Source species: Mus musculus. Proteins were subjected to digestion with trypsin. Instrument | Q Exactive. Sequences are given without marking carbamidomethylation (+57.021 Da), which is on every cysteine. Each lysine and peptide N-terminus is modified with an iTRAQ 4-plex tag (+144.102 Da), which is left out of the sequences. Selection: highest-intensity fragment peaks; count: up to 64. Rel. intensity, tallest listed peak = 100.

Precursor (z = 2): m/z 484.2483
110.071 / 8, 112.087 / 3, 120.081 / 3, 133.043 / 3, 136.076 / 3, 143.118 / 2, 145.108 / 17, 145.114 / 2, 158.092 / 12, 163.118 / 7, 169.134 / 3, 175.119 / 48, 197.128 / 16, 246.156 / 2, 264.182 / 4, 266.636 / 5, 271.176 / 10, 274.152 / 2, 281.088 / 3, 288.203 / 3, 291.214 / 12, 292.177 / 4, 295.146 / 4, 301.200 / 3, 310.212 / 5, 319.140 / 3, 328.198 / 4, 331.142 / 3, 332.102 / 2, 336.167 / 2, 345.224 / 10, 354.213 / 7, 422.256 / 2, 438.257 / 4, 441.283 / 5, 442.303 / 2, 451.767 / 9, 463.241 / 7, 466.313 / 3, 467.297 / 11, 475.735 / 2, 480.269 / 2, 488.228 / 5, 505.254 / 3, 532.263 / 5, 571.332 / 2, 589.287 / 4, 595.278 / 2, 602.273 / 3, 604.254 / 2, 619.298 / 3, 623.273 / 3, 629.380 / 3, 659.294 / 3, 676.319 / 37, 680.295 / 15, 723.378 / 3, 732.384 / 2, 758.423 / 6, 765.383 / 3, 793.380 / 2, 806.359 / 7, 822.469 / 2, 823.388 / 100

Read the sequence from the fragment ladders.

Precursor at m/z 484.2483 and 2+, hence neutral mass 966.482 Da.

y ladder from the C-terminus, baseline water + proton = 19.018:
y1 175.119: +156.101 = R
y2 288.203: +113.084 = L/I
y3 345.224: +57.021 = G
y4 505.254: +160.030 = C(+57.02)
y5 619.298: +114.044 = N
y6 676.319: +57.021 = G
The last y ion falls 291.17 short of MH+, which corresponds to F with the terminal +144.10

b fragments, read from the N-terminus, starting with one proton (1.007):
b1 292.177: +291.170 = F with the terminal +144.10
b3 463.241: +171.064 = a gap, perhaps G + N
b4 623.273: +160.032 = C(+57.02)
b5 680.295: +57.022 = G
b6 793.380: +113.085 = L/I
The gap from the last b ion to the whole peptide (MH+, less water) is 156.10, which corresponds to R

Sequence matched: FGNCGIR (theoretical mass 966.483 Da). The masses do not tell L from I, so that choice is not read from the ladders.

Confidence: 0.99
Peak identities: 112.087 [imm R-NH3] | 120.081 [imm F] | 133.043 [imm C(cam)] | 145.108 [whole tag] | 158.092 [y1-NH3] | 175.119 [y1] | 264.182 [a1] | 271.176 [y2-NH3] | 288.203 [y2] | 292.177 [b1] | 328.198 [y3-NH3] | 331.142 [internal CGI] | 332.102 [internal GNC] | 345.224 [y3] | 463.241 [b3] | 475.735 [precursor-NH3++] | 488.228 [y4-NH3] | 505.254 [y4] | 595.278 [a4] | 602.273 [y5-NH3] | 619.298 [y5] | 623.273 [b4] | 659.294 [y6-NH3] | 676.319 [y6] | 680.295 [b5] | 765.383 [a6] | 793.380 [b6]